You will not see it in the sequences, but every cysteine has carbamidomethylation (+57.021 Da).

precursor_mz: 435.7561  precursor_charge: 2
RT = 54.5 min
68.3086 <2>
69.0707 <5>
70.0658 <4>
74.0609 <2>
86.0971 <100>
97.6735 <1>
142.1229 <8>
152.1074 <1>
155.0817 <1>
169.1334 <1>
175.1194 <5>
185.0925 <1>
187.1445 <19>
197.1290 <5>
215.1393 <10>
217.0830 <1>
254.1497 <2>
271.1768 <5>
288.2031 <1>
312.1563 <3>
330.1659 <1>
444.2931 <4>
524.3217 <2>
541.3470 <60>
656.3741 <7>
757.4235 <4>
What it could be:
  ITDPGVIR: secure, 99%
PTMs: none; Chemical formula: C38H67N11O12; Precursor mass error: +0.7 ppm; Share of listed intensity explained: 92%; Cleavages seen: 6 of 7; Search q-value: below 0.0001; From protein: Uncharacterized protein (LtaPh_3637500, A0A640KV49); Protein positions: 133-140; Taxon: Leishmania tarentolae; Observed mass: 869.498 Da; Order taken from the database: G5-V6
What each peak is: immonium P at 70.0658, immonium T at 74.0609, immonium L/I at 86.0971, int(PG) at 155.0817, y(1) at 175.1194, a(2) at 187.1445, b(2)-H2O at 197.1290, b(2) at 215.1393, int(TD) at 217.0830, int(PGV) at 254.1497, y(5) 2+ at 271.1768, y(2) at 288.2031, b(3)-H2O at 312.1563, b(3) at 330.1659, y(4) at 444.2931, y(5)-NH3 at 524.3217, y(5) at 541.3470, y(6) at 656.3741, y(7) at 757.4235

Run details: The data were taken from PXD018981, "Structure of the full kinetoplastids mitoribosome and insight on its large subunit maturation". Species in the dataset: Leishmania tarentolae and Trypanosoma cruzi cruzi. Proteins were digested with trypsin. The spectra come from Q Exactive, and fragmentation was by HCD.